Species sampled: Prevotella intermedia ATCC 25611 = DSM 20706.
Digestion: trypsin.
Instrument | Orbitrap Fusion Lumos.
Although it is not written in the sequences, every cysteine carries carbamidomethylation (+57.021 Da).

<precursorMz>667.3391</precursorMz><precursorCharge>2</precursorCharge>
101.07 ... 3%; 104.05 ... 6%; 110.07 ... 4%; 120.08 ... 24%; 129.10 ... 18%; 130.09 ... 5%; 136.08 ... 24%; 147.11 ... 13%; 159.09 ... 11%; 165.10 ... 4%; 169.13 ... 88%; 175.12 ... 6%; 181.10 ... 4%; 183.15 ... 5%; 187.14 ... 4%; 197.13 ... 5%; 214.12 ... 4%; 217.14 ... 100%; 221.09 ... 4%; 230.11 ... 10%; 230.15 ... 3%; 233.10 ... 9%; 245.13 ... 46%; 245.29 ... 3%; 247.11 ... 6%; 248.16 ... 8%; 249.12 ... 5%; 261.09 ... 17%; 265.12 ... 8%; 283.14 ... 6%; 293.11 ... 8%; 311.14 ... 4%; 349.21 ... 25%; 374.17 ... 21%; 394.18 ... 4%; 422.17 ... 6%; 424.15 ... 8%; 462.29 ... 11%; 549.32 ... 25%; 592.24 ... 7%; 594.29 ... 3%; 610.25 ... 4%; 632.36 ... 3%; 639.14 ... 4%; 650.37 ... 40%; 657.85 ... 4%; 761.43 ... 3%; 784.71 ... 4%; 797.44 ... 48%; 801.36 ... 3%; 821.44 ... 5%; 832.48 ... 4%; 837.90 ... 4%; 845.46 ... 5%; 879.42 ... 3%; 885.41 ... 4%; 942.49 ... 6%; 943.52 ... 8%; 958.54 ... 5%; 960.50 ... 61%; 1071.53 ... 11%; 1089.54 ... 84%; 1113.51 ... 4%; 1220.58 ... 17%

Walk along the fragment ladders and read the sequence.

The precursor has m/z 667.3391 and charge 2+, which gives a neutral mass of 1332.664 Da.

Reading the y ions from the C-terminus, with water plus a proton (19.018) as the start:
y1 147.11: +128.09 = K
y2 248.16: +101.05 = T
y3 349.21: +101.05 = T
y4 462.29: +113.08 = L/I
y5 549.32: +87.03 = S
y6 650.37: +101.05 = T
y7 797.44: +147.07 = F
y8 960.50: +163.06 = Y
y9 1089.54: +129.04 = E
y10 1220.58: +131.04 = M
From the last y ion up to MH+: 113.09 = L/I

b ions, from the N-terminus, starting at a proton (1.007):
b2 245.13: +244.12 = a gap that fits F + P, or L/I + M (order open)
b3 374.17: +129.04 = E

Peptide match LMEYFTSITTK; calc. mass 1332.664 Da. The ladders do not distinguish L from I.

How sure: 0.99
Fragment matches:
ion	m/z
immonium M	104.05
immonium F	120.08
y1-18	129.10
y1-17	130.09
immonium Y	136.08
y1	147.11
a2	217.14
y2-18	230.15
internal-ME-28	233.10
b2	245.13
y2	248.16
internal-FT	249.12
internal-ME	261.09
internal-EY-28	265.12
internal-YF-28	283.14
internal-EY	293.11
internal-YF	311.14
y3	349.21
b3	374.17
internal-MEY	424.15
y4	462.29
y5	549.32
y6-18	632.36
y6	650.37
y7	797.44
y8-18	942.49
y8	960.50
y9-18	1071.53
y9	1089.54
y10	1220.58